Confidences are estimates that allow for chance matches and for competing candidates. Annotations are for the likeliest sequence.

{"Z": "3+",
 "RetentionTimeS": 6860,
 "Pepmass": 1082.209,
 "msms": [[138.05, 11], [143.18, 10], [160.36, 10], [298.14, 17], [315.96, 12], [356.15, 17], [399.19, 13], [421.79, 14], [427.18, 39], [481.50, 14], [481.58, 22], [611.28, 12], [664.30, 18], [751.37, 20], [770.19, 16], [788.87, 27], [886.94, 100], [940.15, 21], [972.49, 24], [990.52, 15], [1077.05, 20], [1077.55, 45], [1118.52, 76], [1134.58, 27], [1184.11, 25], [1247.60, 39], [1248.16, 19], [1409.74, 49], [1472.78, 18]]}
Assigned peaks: 664.30: y6, 1118.52: y10, 788.87: y14²⁺, 886.94: y16²⁺ +PV, 1077.05: y20²⁺, 1409.74: y26²⁺, 298.14: b3 +APE, 427.18: b4 +E, 751.37: b7 +PNI, 1472.78: b14, 399.19: a4, 356.15: int. PEE, 1077.55: y20²⁺ isotope
Assignment: APEEPNIQVNPLGIPVNSKEPEEVATC[+58.0055]VGR (confidence 90%)
Modifications: carboxymethylation on C27; Calculated monoisotopic mass: 3243.6082 Da; Intensity explained: 61%; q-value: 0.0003; Source protein: Cell surface glycoprotein MUC18 (MCAM, P43121); Protein positions: 135-164; Protein's organism: Homo sapiens; Observed mass: 3243.605 Da; Order not fixed by the main ion series: A1-E3, P5-I7, Q8-N10, P11-I14, P15-V16, N17-E20, P21-V24, A25-R30

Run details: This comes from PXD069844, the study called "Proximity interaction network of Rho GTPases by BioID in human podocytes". The sample under study is from Homo sapiens. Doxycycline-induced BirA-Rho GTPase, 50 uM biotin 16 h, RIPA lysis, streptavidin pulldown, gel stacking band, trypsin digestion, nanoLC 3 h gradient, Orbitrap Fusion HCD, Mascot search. The sample: material: immortalized podocytes, streptavidin pulldown; treatment: BioID bait Cdc42; genotype: wild type. Proteins were proteolysed with trypsin. What were the spectra measured on? Orbitrap Fusion.